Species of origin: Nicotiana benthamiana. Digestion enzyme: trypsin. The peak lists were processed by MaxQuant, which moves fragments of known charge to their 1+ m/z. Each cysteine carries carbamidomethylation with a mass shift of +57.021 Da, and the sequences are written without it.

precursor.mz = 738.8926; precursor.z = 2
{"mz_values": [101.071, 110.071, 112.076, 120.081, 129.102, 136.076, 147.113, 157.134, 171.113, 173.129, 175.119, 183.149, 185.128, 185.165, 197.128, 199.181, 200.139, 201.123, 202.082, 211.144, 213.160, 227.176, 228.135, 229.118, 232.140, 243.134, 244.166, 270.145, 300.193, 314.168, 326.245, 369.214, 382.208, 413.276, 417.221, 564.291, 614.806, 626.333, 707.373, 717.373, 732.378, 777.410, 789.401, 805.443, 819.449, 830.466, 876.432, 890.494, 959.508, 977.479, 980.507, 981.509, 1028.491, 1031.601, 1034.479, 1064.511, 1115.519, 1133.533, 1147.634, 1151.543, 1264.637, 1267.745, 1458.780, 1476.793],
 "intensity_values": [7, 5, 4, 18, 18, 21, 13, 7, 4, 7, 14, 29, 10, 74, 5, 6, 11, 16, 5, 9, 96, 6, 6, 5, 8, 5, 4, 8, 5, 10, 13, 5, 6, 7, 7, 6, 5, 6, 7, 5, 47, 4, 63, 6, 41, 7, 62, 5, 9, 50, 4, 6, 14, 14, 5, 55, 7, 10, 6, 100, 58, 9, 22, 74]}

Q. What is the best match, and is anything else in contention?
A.
- VLLSSTSGPAFNAGR (0.99)

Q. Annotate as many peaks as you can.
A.
mz,ion
120.081,F immonium
173.129,int. LS-CO
175.119,y1
185.165,a2
199.181,int. LL-CO
201.123,int. LS
213.160,b2
227.176,int. LL
232.140,y2
326.245,b3
413.276,b4
417.221,y4
564.291,y5
732.378,y7
789.401,y8
876.432,y9
977.479,y10
1064.511,y11
1133.533,y12-H2O
1151.543,y12
1264.637,y13

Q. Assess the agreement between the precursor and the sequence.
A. The m/z should be 738.8939 in theory, so the error is -1.8 ppm.

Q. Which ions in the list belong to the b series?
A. b2, b3 and b4.

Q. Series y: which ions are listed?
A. y1, y2, y4, y5, y7, y8, y9, y10, y11, y12 and y13.